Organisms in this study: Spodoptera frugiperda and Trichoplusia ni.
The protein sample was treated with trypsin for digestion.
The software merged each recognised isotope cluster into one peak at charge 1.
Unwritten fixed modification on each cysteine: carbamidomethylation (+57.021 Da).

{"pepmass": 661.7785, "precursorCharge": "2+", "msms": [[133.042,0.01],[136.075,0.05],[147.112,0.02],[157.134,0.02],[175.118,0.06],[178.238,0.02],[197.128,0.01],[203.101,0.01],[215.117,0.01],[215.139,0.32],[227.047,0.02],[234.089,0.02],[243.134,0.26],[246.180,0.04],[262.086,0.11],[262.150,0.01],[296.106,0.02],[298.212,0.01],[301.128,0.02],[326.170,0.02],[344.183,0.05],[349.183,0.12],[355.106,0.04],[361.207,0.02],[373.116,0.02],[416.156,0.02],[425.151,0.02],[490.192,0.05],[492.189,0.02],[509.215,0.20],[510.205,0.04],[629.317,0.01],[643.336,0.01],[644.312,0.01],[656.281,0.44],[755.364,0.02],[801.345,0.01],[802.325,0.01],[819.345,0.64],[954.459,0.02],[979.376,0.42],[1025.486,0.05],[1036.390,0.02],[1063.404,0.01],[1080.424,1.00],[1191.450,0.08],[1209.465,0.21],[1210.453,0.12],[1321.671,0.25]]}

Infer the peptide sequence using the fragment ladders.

The precursor's neutral mass is 1321.542 Da, given m/z 661.7785 and charge 2+.

For the y series, read from the C-terminus and start from water plus a proton (19.018):
y1 175.118: +156.100 = R
y2 262.150: +87.032 = S
y3 349.183: +87.033 = S
y4 509.215: +160.032 = C(+57.02)
y5 656.281: +147.066 = F
y6 819.345: +163.064 = Y
y7 979.376: +160.031 = C(+57.02)
y8 1080.424: +101.048 = T
y9 1209.465: +129.041 = E
Remainder from the last y ion to MH+: 113.08 = L/I

b ladder from the N-terminus, baseline proton = 1.007:
b2 243.134: +242.127 = tentatively E + L/I, or K + N, order unknown
b3 344.183: +101.049 = T

Calculated mass 1321.543 Da; matched peptide IETCYFCSSR. Note that the steps do not separate L from I.

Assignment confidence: 99%
Interpreted peaks:
133.042	imm(C(cam))
136.075	imm(Y)
175.118	y1
215.139	a2
234.089	int(TC-CO)
243.134	b2
262.086	int(TC)
262.150	y2
326.170	b3-H2O
344.183	b3
349.183	y3
425.151	int(TCY)
490.192	y7 2+
492.189	y4-NH3
509.215	y4
656.281	y5
802.325	y6-NH3
819.345	y6
979.376	y7
1063.404	y8-NH3
1080.424	y8
1191.450	y9-H2O
1209.465	y9